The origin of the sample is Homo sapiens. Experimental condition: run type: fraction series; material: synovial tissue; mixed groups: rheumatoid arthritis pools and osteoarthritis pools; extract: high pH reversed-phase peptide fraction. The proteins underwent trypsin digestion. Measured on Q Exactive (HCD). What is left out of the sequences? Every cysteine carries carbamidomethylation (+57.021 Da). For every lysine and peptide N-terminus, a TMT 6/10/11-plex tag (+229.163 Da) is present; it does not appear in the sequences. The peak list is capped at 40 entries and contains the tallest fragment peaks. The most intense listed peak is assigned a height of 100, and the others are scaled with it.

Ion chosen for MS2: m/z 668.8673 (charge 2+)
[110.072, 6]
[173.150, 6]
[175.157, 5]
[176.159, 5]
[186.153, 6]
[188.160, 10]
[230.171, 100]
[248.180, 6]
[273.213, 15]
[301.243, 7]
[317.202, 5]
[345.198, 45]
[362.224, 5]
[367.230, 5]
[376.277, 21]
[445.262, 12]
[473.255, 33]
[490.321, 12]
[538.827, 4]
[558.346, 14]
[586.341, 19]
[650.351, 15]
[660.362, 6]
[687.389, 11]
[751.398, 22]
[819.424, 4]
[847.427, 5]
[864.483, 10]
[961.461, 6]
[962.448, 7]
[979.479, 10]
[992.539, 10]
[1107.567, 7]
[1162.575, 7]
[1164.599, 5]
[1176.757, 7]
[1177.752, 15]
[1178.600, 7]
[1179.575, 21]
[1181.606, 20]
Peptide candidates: {"DQLTCNK": 0.99}
Mods: only the fixed ones | Share of listed intensity explained: 65% | Protein's organism: Homo sapiens | Precursor neutral mass: 1335.720 Da | Order not fixed by the main ion series: none
Labelled peaks: 230.171 = whole tag; 345.198 = b1; 473.255 = b2; 751.398 = y4; 376.277 = y1; 586.341 = b3; 650.351 = y3; 558.346 = a3; 445.262 = a2; 490.321 = y2; 687.389 = b4; 992.539 = y6; 864.483 = y5; 660.362 = precursor-NH3 2+; 961.461 = b6; 317.202 = a1; 847.427 = b5; 819.424 = a5